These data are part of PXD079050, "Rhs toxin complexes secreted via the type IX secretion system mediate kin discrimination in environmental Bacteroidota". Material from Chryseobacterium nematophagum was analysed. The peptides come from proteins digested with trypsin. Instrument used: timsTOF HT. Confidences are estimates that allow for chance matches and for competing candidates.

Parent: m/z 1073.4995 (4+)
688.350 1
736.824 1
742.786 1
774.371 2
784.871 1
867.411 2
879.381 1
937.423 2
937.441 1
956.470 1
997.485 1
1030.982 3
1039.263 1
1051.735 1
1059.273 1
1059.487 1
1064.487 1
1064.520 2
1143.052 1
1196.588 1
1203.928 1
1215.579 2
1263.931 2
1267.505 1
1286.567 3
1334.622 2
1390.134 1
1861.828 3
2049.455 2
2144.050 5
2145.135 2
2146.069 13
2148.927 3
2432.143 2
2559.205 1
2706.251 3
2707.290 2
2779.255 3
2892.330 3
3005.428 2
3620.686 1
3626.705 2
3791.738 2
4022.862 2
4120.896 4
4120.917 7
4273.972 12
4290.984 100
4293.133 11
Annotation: 736.824: b13 2+; 774.371: y7; 937.441: y8; 956.470: y16 2+; 1215.579: y20 2+; 1286.567: y11; 1390.134: b23 2+; 1861.828: b16; 2559.205: y21; 2706.251: y22; 2779.255: b23; 2892.330: b24; 3005.428: b25; 4022.862: y33; 4290.984: p
Sequences that fit:
1) GNPSFYFEDKDTAIFEFELERENLLSDFYSNTTSHK (90%)
Mods: none | Chemical formula: C194H276N46O65 | Precursor error: -0.4 ppm | Intensity explained: 57% | Bond coverage: 11 of 35 | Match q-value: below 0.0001 | Source protein: GAPS4b N-terminal domain-containing protein (D1632_05485, A0A3M7LEF3) | Protein's organism: Chryseobacterium nematophagum | Observed mass: 4289.969 Da